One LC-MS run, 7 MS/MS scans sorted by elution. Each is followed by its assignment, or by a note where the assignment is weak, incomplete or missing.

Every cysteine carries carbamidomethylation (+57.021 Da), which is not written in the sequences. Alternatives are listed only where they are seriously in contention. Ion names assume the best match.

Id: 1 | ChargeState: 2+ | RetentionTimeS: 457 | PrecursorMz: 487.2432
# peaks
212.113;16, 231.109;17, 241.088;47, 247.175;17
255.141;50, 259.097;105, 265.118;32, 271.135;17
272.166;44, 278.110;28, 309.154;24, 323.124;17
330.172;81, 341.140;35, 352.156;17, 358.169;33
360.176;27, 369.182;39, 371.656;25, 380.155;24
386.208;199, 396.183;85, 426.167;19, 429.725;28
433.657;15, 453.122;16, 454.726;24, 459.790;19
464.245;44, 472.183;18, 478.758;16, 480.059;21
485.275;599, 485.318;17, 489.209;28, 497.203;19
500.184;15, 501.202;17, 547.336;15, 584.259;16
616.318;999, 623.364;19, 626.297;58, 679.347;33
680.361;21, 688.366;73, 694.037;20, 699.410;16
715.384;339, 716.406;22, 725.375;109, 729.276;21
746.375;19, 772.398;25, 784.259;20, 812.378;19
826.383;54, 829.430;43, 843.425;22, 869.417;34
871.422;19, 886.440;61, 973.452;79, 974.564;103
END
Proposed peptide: not identified

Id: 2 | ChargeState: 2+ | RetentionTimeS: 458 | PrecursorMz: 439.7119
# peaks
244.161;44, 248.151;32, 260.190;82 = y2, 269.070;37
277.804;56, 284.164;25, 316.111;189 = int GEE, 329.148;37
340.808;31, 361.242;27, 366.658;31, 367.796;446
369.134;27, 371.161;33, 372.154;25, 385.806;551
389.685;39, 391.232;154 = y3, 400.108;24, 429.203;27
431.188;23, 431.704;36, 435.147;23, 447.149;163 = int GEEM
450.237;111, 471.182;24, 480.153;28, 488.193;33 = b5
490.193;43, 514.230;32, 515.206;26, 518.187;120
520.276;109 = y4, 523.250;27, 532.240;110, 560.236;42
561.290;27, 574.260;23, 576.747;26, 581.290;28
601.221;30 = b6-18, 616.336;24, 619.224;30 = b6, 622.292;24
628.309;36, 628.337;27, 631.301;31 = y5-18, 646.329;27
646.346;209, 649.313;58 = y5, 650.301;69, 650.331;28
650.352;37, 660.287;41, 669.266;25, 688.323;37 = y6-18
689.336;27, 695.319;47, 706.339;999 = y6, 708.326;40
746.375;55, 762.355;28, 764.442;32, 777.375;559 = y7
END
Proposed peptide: TAGEEMIK, 0.90
Precursor error: -14.0 ppm

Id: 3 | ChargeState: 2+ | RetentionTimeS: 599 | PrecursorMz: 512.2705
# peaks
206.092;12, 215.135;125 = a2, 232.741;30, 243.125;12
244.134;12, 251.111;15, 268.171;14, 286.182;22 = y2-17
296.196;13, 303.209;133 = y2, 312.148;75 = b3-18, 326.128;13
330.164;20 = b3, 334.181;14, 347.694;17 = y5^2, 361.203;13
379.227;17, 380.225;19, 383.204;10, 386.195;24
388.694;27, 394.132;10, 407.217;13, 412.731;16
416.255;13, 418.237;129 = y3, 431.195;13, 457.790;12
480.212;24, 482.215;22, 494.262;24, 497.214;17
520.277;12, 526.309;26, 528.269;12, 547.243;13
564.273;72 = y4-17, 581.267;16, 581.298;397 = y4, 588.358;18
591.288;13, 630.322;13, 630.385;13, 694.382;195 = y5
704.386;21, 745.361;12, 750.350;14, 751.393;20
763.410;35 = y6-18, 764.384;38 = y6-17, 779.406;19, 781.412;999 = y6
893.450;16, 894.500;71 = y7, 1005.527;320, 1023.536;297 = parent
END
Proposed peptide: EISIYDKR, 0.98
Precursor error: -12.9 ppm

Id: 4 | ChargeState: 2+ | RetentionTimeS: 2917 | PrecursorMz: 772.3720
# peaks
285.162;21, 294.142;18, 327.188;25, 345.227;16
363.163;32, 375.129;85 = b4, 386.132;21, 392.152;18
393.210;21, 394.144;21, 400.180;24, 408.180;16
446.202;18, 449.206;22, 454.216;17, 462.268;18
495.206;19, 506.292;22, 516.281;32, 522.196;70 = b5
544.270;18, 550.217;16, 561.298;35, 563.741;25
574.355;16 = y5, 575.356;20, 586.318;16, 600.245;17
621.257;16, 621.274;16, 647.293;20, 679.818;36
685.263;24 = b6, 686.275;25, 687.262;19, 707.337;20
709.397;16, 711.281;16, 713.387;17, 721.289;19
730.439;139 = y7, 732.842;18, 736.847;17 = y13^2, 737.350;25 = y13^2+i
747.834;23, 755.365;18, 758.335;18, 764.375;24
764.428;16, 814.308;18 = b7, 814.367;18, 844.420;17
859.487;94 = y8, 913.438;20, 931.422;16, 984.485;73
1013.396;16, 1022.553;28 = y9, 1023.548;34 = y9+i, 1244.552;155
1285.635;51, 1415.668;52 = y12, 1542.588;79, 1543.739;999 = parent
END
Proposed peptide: AGMDFYEGVLEGKK, 0.95
Precursor error: -6.1 ppm

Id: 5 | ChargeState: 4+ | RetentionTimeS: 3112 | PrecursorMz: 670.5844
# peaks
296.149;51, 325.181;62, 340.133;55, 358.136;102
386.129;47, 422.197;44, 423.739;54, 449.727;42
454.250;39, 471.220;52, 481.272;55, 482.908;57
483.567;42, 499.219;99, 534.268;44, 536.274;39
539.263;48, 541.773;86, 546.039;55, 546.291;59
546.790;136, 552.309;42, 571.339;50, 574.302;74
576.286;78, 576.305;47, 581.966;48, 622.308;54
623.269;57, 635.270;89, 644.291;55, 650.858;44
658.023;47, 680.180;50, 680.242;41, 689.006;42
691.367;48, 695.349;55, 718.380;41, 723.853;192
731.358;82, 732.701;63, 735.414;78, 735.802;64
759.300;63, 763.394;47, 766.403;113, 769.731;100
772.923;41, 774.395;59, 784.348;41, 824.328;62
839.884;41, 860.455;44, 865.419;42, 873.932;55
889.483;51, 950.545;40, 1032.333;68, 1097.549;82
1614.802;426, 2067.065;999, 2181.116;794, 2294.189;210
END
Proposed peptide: no confident match

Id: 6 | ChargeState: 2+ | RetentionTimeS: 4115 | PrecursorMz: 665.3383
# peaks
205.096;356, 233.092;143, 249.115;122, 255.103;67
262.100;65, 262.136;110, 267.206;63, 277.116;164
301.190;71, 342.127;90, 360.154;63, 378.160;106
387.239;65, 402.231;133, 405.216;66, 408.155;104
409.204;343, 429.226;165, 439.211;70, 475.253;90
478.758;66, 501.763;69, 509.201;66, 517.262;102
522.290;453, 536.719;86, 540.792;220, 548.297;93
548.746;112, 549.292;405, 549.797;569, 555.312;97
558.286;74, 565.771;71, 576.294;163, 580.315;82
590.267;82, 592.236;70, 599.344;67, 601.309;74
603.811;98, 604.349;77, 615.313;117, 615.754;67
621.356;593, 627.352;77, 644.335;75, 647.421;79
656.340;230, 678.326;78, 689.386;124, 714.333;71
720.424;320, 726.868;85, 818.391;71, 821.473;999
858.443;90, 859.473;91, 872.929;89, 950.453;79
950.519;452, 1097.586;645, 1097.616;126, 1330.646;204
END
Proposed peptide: unidentified

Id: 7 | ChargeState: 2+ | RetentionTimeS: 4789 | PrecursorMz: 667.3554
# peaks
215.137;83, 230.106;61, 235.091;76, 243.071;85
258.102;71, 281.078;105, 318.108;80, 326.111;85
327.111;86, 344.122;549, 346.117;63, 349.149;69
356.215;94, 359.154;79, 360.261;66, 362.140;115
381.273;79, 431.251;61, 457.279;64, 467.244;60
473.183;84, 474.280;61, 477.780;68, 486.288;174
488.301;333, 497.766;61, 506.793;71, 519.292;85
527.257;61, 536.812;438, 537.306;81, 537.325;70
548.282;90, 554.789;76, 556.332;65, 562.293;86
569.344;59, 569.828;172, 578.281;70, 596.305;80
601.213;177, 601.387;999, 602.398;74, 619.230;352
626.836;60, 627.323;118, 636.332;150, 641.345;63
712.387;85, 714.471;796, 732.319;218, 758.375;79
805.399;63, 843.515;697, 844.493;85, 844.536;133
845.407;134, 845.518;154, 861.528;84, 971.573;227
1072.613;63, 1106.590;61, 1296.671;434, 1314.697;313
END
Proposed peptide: no confident match

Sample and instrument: The protease here was trypsin.